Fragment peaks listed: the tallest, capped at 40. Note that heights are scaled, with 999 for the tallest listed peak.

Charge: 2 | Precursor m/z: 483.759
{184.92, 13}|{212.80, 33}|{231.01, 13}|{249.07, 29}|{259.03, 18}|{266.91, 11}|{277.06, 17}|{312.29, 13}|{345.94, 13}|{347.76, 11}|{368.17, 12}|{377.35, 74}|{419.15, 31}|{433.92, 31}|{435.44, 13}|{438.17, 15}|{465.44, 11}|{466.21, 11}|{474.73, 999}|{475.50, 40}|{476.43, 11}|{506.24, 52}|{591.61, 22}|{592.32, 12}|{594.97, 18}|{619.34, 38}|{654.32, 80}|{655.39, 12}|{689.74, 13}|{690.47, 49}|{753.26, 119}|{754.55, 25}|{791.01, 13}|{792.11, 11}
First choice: EFALAC[+57.0215]KK
Assignment confidence: near certain, 98%
Modifications: carbamidomethylation on C6 | Monoisotopic mass: 965.5004 Da | Explained intensity: 64% | Cleavages seen: 4 of 7 | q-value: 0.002 | From protein: alpha-L-fucosidase (Amuc_0392, B2UNB9) | Protein positions: 147-154 | Protein's organism: Akkermansia muciniphila
Peak annotations: 506.24: y4, 619.34: y5, 690.47: y6, 419.15: y7++, 249.07: a2, 474.73: precursor-H2O++

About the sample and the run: The material is from Akkermansia muciniphila ATCC BAA-835. Cell pellets lysed in SDS/DTT buffer by sonication; 40 µg protein run on a Bis-Tris gel, each lane cut into 3 slices, in-gel trypsin digestion; nLC-MS/MS on LTQ-Orbitrap XL, MaxQuant label-free quantification. Protein digestion was performed with trypsin. The spectra were recorded with CID fragmentation. Expect fragment mass errors of up to 0.5 m/z.